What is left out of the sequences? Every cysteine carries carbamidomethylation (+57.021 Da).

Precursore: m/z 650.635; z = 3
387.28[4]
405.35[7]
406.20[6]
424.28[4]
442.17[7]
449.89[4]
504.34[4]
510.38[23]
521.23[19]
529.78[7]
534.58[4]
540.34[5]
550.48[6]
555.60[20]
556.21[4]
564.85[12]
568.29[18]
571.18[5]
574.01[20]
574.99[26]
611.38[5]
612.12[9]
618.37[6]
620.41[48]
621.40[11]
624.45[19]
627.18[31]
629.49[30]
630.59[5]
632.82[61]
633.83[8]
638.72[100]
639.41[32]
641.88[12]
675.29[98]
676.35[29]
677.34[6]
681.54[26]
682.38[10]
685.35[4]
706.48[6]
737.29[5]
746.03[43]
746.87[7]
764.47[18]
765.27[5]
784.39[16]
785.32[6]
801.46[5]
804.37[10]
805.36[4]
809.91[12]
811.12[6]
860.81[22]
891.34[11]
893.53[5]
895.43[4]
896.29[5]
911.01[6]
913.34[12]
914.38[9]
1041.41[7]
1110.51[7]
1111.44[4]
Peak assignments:
405.35 y3
504.34 y4
618.37 y5
675.29 y6
804.37 y7
891.34 y8
510.38 y9^2
574.99 y10^2
624.45 y11^2
681.54 y12^2
746.03 y13^2
809.91 y14^2
860.81 y15^2
911.01 y16^2
638.72 b11^2
387.28 y3-18
442.17 b4-18
571.18 b5-18
685.35 b6-18
784.39 b7-18
913.34 b8-18
521.23 b9-18^2
564.85 b10-18^2
629.49 b11-18^2
764.47 b14-18^2
574.01 b10^2 or y15^3
676.35 y6 M+1
805.36 y7 M+1
914.38 b8-18 M+1
Plausible peptides:
1) ETTQENVEKSEGNVEEK | 99%
Modified residues: none | Theoretical neutral mass: 1948.8862 Da | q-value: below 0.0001 | Protein: Uncharacterized protein (CGI_10001806, K1Q6L0) | Organism: Magallana gigas | Measured neutral mass: 1948.883 Da

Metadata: Species sampled: Magallana gigas. Sample details: material: gill mitochondria; extract: phosphoprotein-enriched mitochondrial proteins. Digested with trypsin. Expect fragment mass errors of up to 0.5 m/z.